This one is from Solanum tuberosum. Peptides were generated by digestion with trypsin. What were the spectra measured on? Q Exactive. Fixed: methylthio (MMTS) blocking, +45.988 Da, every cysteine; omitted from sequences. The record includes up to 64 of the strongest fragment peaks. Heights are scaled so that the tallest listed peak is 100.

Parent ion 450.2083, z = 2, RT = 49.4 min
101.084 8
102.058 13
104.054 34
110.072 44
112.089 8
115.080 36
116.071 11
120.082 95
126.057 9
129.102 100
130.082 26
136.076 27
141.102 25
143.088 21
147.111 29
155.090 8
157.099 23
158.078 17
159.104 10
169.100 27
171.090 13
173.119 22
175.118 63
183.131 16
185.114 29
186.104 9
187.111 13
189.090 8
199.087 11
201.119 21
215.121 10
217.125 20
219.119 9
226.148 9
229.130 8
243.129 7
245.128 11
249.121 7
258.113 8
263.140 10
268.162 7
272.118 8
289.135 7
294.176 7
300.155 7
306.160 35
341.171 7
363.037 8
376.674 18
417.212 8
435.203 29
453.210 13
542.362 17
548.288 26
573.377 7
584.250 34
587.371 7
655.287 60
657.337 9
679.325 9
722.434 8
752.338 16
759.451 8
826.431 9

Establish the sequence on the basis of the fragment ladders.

For the precursor at m/z 450.2083 in charge state 2+, the neutral mass is 898.402 Da.

y series, read from the C-terminus, starting from water plus a proton (19.018):
y1 175.118: +156.100 = R
y3 453.210: +278.092 = a gap that fits D + Y, or F + M, or M + M(+15.99) (order open)
y4 584.250: +131.040 = M
y5 655.287: +71.037 = A
y6 752.338: +97.051 = P
From the final y ion to the whole peptide (MH+): 147.07 = F

These singly charged ions give only part of the sequence: FPAM[gap 278.092]R.

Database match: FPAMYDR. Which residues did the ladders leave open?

278.092: YD, 278.090 by calculation
The peptide's calculated mass is 898.401 Da.

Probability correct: 98%
Peak assignments: 175.118 -> y1+ +R | 453.210 -> y3+ +YD | 584.250 -> y4+ +M | 655.287 -> y5+ +A | 752.338 -> y6+ +P | 376.674 -> y6++ | 245.128 -> b2+ +FP | 435.203 -> y3-H2O+ | 104.054 -> Imm-M | 120.082 -> Imm-F | 136.076 -> Imm-Y